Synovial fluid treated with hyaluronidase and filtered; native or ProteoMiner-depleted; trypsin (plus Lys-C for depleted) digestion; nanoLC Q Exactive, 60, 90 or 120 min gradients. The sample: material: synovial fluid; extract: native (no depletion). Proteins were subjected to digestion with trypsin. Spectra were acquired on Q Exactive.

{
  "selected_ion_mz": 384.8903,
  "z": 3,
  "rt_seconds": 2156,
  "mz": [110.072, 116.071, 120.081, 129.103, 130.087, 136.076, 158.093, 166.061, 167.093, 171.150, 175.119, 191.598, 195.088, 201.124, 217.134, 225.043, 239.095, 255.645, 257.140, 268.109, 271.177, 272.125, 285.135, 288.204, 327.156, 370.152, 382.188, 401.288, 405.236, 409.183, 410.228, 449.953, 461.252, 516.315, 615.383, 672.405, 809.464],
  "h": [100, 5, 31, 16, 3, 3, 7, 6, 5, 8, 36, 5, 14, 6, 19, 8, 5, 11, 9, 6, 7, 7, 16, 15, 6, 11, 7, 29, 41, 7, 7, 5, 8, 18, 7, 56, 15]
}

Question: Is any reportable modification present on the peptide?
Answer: No reportable modification.

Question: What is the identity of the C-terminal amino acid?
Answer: It is arginine (R).

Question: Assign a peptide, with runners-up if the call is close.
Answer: VPFHGVDILR (almost certain, 99%)

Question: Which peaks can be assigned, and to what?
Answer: 110.072 is immonium H, 672.405 is y6, 405.236 is y7^2, 175.119 is y1, 120.081 is immonium F, 401.288 is y3, 516.315 is y4, 285.135 is int FH, 809.464 is y7, 288.204 is y2, 195.088 is int HG, 257.140 is int FH-CO, 158.093 is y1-NH3, 382.188 is int PFH, 615.383 is y5, 409.183 is int HGVD, 272.125 is int GVD, 271.177 is y2-NH3, 167.093 is int HG-CO

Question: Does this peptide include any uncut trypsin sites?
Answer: No missed sites.